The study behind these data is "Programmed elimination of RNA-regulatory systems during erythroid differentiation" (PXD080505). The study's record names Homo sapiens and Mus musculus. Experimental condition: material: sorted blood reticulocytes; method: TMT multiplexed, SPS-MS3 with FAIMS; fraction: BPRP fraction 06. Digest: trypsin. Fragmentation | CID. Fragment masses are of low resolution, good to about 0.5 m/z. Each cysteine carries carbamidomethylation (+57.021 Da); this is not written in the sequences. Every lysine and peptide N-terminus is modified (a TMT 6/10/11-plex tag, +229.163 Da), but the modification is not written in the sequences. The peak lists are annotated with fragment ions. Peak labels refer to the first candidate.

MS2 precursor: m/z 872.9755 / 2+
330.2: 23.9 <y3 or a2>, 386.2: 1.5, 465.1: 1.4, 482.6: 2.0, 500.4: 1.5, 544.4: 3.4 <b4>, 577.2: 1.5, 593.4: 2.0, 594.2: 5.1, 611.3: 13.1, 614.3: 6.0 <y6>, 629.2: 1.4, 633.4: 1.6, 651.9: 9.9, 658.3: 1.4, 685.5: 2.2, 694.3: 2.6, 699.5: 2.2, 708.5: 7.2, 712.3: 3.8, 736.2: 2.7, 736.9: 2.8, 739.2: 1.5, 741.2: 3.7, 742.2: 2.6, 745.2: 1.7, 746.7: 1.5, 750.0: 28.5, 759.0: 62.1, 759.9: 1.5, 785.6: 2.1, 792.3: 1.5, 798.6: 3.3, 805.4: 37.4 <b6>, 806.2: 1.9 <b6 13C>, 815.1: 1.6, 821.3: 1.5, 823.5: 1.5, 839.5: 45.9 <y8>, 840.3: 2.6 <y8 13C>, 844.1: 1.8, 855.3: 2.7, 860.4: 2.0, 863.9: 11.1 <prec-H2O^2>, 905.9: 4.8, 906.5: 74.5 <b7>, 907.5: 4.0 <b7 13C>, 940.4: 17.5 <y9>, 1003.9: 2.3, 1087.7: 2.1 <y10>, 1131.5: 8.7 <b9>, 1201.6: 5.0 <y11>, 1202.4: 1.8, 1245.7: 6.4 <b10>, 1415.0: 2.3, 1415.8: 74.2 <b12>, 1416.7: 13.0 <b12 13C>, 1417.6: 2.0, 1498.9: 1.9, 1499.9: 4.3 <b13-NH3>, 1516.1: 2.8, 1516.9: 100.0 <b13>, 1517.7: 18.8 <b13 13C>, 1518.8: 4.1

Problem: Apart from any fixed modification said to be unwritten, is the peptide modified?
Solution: The answer is no.

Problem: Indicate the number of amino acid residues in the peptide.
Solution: The peptide has 15 residues.

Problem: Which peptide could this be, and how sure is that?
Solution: GASVNFTPQNGITPL (0.99)

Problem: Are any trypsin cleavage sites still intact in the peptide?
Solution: It has none.